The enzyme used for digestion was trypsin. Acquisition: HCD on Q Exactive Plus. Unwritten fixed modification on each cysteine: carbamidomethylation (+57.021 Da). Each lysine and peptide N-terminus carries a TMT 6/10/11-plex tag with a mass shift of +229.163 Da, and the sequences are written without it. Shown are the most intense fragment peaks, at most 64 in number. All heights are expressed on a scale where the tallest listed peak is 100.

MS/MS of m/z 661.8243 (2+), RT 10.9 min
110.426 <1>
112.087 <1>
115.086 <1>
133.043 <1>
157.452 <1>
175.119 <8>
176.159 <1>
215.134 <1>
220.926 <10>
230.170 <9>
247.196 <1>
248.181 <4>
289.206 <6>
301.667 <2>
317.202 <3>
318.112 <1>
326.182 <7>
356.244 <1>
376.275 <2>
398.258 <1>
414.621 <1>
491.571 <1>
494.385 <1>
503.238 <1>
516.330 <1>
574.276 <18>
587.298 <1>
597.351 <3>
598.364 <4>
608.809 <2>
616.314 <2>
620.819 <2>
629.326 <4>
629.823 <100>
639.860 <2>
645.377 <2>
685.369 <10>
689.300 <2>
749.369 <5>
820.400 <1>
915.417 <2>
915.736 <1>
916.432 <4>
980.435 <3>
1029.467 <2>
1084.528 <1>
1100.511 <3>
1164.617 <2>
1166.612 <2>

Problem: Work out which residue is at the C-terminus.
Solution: Arginine [R].

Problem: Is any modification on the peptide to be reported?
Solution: Yes, list oxidation on M2.

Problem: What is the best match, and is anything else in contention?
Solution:
1. SM(ox)AVDACPAR (firm, 99%)

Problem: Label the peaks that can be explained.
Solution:
| m/z | ion |
|---|---|
| 629.823 | p-CH4SO++ |
| 574.276 | y5 |
| 685.369 | b5-CH4SO |
| 230.170 | intact tag |
| 175.119 | y1 |
| 326.182 | y3-NH3 |
| 289.206 | a1 |
| 749.369 | b5 |
| 916.432 | b7-CH4SO |
| 317.202 | b1 |
| 980.435 | b7 |
| 689.300 | y6 |
| 820.400 | b6 |
| 1084.528 | b9-CH4SO |
| 112.087 | Imm-R-NH3 |
| 503.238 | y4 |
| 133.043 | Imm-C(cam) |

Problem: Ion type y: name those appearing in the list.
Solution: y1, y4, y5 and y6.

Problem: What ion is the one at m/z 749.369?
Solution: m/z 749.369 = b5; the first 5 residues (SMAVD), charge 1+.

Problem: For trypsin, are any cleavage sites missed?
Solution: There are none.